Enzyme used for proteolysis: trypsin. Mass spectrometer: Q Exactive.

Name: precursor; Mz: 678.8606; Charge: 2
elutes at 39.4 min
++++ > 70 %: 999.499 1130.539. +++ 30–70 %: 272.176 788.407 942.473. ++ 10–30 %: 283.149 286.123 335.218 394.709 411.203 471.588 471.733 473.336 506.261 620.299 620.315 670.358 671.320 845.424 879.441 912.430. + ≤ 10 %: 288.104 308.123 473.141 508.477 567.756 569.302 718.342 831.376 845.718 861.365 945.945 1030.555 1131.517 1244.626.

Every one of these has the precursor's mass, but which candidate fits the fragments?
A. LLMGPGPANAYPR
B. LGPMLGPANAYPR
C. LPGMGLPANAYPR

It's A: LLMGPGPANAYPR. The number of matched b and y ions is 9 for A, 6 for B and 5 for C.

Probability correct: 99%
Peaks accounted for:
- y2, 272.176
- y5, 620.315
- y7, 788.407
- y7++, 394.709
- y8, 845.424
- y9, 942.473
- y10, 999.499
- y11, 1130.539
- b6, 569.302
- prec-NH3++, 670.358
- MGP internal, 286.123